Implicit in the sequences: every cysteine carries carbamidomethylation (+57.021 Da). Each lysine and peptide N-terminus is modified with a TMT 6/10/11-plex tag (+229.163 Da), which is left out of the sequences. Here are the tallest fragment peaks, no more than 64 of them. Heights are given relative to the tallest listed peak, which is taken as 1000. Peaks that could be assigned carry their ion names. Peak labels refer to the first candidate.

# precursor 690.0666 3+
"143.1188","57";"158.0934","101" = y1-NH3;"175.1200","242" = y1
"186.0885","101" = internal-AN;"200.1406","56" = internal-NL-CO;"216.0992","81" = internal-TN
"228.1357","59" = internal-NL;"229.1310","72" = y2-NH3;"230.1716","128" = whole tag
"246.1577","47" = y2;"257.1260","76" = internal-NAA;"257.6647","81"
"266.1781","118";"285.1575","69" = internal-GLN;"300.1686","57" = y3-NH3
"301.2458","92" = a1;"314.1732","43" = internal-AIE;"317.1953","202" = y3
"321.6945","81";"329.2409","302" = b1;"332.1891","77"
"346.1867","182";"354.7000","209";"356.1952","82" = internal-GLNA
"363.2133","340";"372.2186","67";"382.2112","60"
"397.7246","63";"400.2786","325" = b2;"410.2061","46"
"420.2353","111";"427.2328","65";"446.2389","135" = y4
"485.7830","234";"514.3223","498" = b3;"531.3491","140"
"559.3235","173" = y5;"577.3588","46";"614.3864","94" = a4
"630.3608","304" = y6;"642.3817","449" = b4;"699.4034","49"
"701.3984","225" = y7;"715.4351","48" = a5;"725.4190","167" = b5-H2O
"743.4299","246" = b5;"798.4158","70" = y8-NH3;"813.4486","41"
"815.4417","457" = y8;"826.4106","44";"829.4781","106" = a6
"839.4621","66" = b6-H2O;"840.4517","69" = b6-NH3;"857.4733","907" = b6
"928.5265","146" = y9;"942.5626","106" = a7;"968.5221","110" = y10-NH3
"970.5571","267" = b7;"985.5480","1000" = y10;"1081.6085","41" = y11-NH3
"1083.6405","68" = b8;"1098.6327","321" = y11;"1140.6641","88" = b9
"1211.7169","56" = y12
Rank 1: VANQTNLLGLNAAIEAAR, probability 99%
Chemical formula: C86[13C]4H155N26[15N]O28
Error: +6.8 ppm
Backbone bonds with an ion: 17 of 17
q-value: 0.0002

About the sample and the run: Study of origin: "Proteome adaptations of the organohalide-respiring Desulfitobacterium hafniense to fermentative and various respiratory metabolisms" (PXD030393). Derived from Desulfitobacterium hafniense DCB-2. The sample: strain: DCB-2; material: cells; extract: OFF-Gel peptide fraction; fraction: 07. Proteins were digested with trypsin. Spectra were acquired by HCD fragmentation; the instrument was Orbitrap Fusion Lumos.